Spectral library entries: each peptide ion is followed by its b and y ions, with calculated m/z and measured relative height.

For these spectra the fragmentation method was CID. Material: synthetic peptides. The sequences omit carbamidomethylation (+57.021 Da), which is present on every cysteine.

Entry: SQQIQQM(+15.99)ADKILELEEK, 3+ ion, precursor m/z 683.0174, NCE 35
m/z 203.10, Int. 1 (y3++)
m/z 216.10, Int. 5 (b2+)
m/z 276.16, Int. 2 (y2+)
m/z 324.17, Int. 1 (y5++)
m/z 344.16, Int. 5 (b3+)
m/z 380.71, Int. 1 (y6++)
m/z 405.20, Int. 2 (y3+)
m/z 437.25, Int. 1 (y7++)
m/z 457.24, Int. 5 (b4+)
m/z 501.30, Int. 3 (y8++)
m/z 518.28, Int. 4 (y4+)
m/z 558.81, Int. 2 (y9++)
m/z 585.30, Int. 3 (b5+)
m/z 587.78, Int. 2 (b10++)
m/z 594.33, Int. 3 (y10++)
m/z 644.32, Int. 7 (b11++)
m/z 647.32, Int. 10 (y5+)
m/z 667.85, Int. 6 (y11++)
m/z 700.86, Int. 3 (b12++)
m/z 713.36, Int. 1 (b6+)
m/z 731.88, Int. 5 (y12++)
m/z 760.41, Int. 12 (y6+)
m/z 765.39, Int. 4 (b13++)
m/z 795.91, Int. 31 (y13++)
m/z 821.93, Int. 3 (b14++)
m/z 852.45, Int. 39 (y14++)
m/z 860.39, Int. 1 (b7+)
m/z 873.49, Int. 3 (y7+)
m/z 886.45, Int. 5 (b15++)
m/z 916.48, Int. 100 (y15++)
m/z 931.43, Int. 1 (b8+)
m/z 950.97, Int. 2 (b16++)
m/z 980.51, Int. 1 (y16++)
m/z 1001.59, Int. 1 (y8+)
m/z 1046.46, Int. 2 (b9+)
m/z 1116.61, Int. 1 (y9+)
m/z 1174.55, Int. 1 (b10+)
m/z 1187.65, Int. 1 (y10+)
m/z 1287.64, Int. 1 (b11+)
m/z 1334.69, Int. 1 (y11+)
m/z 1400.72, Int. 1 (b12+)

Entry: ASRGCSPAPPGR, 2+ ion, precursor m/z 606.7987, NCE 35
m/z 175.12, Int. 6 (y1+)
m/z 232.14, Int. 1 (y2+)
m/z 315.18, Int. 13 (b3+)
m/z 329.19, Int. 11 (y3+)
m/z 341.19, Int. 5 (y7++)
m/z 372.20, Int. 5 (b4+)
m/z 394.18, Int. 4 (b8++)
m/z 421.20, Int. 1 (y8++)
m/z 426.25, Int. 72 (y4+)
m/z 449.71, Int. 1 (y9++)
m/z 497.28, Int. 8 (y5+)
m/z 519.74, Int. 19 (b11++)
m/z 527.76, Int. 15 (y10++)
m/z 532.23, Int. 11 (b5+)
m/z 571.28, Int. 13 (y11++)
m/z 594.34, Int. 53 (y6+)
m/z 619.26, Int. 6 (b6+)
m/z 681.37, Int. 18 (y7+)
m/z 716.31, Int. 5 (b7+)
m/z 787.35, Int. 100 (b8+)
m/z 841.40, Int. 8 (y8+)
m/z 884.40, Int. 10 (b9+)
m/z 898.42, Int. 57 (y9+)
m/z 981.46, Int. 3 (b10+)
m/z 1038.48, Int. 17 (b11+)

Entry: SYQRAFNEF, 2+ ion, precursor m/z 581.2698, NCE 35
m/z 166.09, Int. 3 (y1+)
m/z 251.10, Int. 9 (b2+)
m/z 268.13, Int. 1 (b4++)
m/z 295.13, Int. 7 (y2+)
m/z 303.65, Int. 1 (b5++)
m/z 377.19, Int. 1 (b6++)
m/z 379.16, Int. 3 (b3+)
m/z 392.19, Int. 5 (y6++)
m/z 409.17, Int. 23 (y3+)
m/z 434.21, Int. 4 (b7++)
m/z 456.22, Int. 10 (y7++)
m/z 498.73, Int. 100 (b8++)
m/z 535.26, Int. 16 (b4+)
m/z 537.75, Int. 3 (y8++)
m/z 556.24, Int. 13 (y4+)
m/z 606.30, Int. 22 (b5+)
m/z 627.28, Int. 8 (y5+)
m/z 753.37, Int. 62 (b6+)
m/z 783.38, Int. 12 (y6+)
m/z 867.41, Int. 30 (b7+)
m/z 911.44, Int. 23 (y7+)
m/z 996.45, Int. 26 (b8+)

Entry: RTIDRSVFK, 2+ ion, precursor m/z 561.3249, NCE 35
m/z 258.16, Int. 4 (b2+)
m/z 294.18, Int. 7 (y2+)
m/z 321.69, Int. 9 (b5++)
m/z 365.20, Int. 5 (b6++)
m/z 371.24, Int. 5 (b3+)
m/z 376.21, Int. 2 (y6++)
m/z 393.25, Int. 7 (y3+)
m/z 414.74, Int. 24 (b7++)
m/z 432.75, Int. 3 (y7++)
m/z 483.27, Int. 18 (y8++)
m/z 486.27, Int. 100 (b4+)
m/z 488.27, Int. 73 (b8++)
m/z 636.38, Int. 72 (y5+)
m/z 642.37, Int. 8 (b5+)
m/z 729.40, Int. 7 (b6+)
m/z 751.41, Int. 2 (y6+)
m/z 828.47, Int. 2 (b7+)
m/z 864.49, Int. 7 (y7+)
m/z 965.54, Int. 12 (y8+)
m/z 975.54, Int. 15 (b8+)

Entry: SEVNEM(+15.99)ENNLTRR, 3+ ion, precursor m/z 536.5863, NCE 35
m/z 166.11, Int. 1 (y2++)
m/z 175.12, Int. 1 (y1+)
m/z 217.08, Int. 10 (b2+)
m/z 273.18, Int. 1 (y4++)
m/z 316.15, Int. 2 (b3+)
m/z 330.20, Int. 1 (y5++)
m/z 331.22, Int. 1 (y2+)
m/z 387.22, Int. 1 (y6++)
m/z 430.19, Int. 1 (b4+)
m/z 432.27, Int. 1 (y3+)
m/z 451.74, Int. 1 (y7++)
m/z 525.26, Int. 10 (y8++)
m/z 545.35, Int. 1 (y4+)
m/z 559.24, Int. 1 (b5+)
m/z 589.78, Int. 5 (y9++)
m/z 646.80, Int. 18 (y10++)
m/z 659.39, Int. 1 (y5+)
m/z 696.34, Int. 100 (y11++)
m/z 706.27, Int. 1 (b6+)
m/z 717.32, Int. 2 (b12++)
m/z 760.86, Int. 2 (y12++)
m/z 773.44, Int. 1 (y6+)
m/z 835.31, Int. 1 (b7+)
m/z 902.48, Int. 1 (y7+)
m/z 949.36, Int. 1 (b8+)
m/z 1178.56, Int. 1 (y9+)